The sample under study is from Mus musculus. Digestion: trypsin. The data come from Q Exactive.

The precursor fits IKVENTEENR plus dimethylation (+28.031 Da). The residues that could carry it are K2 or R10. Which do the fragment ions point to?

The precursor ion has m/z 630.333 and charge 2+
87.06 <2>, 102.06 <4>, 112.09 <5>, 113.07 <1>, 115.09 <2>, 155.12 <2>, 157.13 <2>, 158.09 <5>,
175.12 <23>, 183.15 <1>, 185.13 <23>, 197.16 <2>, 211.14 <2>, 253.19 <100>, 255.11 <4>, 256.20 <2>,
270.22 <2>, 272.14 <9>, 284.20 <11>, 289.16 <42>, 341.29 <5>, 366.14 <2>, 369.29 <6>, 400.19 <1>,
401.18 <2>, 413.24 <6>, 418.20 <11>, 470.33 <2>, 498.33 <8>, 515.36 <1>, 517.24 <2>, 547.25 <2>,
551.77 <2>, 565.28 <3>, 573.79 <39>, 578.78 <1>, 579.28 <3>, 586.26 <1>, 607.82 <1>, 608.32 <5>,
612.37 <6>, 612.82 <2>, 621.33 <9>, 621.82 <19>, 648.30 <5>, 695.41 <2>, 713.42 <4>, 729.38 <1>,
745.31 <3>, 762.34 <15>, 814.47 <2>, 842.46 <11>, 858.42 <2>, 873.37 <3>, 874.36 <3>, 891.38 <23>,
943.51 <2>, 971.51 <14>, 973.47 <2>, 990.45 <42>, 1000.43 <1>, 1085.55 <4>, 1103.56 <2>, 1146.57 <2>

The ions y1+ at 175.12, y2+ at 289.16 and y8+ at 990.45 fit K2 and not R10. With the modification at K2, the peptide reads IK[Dimethyl]VENTEENR.

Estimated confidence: fairly confident, 90%
Identified fragments: 253.19 b2-NH3+, 990.45 y8+, 289.16 y2+, 573.79 y9++, 175.12 y1+, 891.38 y7+, 621.82 prec-NH3++, 762.34 y6+, 971.51 b8+, 842.46 b7+, 418.20 y3+, 272.14 y2-NH3+, 621.33 prec-H2O++, 498.33 b4+, 369.29 b3+, 612.37 b5+, 341.29 a3+, 112.09 Imm-R-NH3, 648.30 y5+, 158.09 y1-NH3+, 713.42 b6+, 102.06 Imm-E, 1085.55 b9+, 745.31 y6-NH3+, 565.28 y9-NH3++, 873.37 y7-H2O+, 874.36 y7-NH3+, 1146.57 y9+, 943.51 a8+, 470.33 a4+, 270.22 b2+, 401.18 y3-NH3+, 814.47 a7+, 256.20 int(K[Dimethyl]V), 695.41 b6-H2O+, 87.06 Imm-N, 547.25 y4+, 400.19 y3-H2O+